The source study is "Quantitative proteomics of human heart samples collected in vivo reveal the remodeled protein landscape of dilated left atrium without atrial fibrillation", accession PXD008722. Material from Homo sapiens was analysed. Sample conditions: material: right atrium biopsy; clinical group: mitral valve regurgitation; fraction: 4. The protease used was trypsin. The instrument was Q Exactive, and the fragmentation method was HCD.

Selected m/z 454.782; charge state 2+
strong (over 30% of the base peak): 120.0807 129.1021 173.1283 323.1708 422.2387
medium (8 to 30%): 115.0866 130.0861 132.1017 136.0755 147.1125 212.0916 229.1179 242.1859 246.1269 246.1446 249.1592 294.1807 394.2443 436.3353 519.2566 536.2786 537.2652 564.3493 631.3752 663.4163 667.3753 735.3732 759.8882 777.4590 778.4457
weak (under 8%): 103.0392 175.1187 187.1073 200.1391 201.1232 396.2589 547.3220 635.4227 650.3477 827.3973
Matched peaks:
y(1) +L 132.1017
y(2) +N 246.1446
y(7) 667.3753
b(2) +KL 242.1859
b(4) +PG 396.2589
b(6) +PA 564.3493
b(7) +V 663.4163
b(8) +N 777.4590
y(2)-NH3 229.1179
y(7)-NH3 650.3477
b(6)-NH3 547.3220
a(7) 635.4227
int(PGPA) 323.1708
int(PGPAV) 422.2387
int(PGPAVN) 536.2786
Likeliest peptide: KLPGPAVNL
Match confidence: very high, 99%
Modified residues: none
Formula: C42H73N11O11
Theoretical neutral mass: 907.5491 Da
Intensity explained: 35%
Bonds covered: 5 of 8
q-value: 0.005
Neutral mass: 907.549 Da
Termini: one end was not made by the enzyme
Order not fixed by the main ion series: K1-L2, P3-G4, P5-A6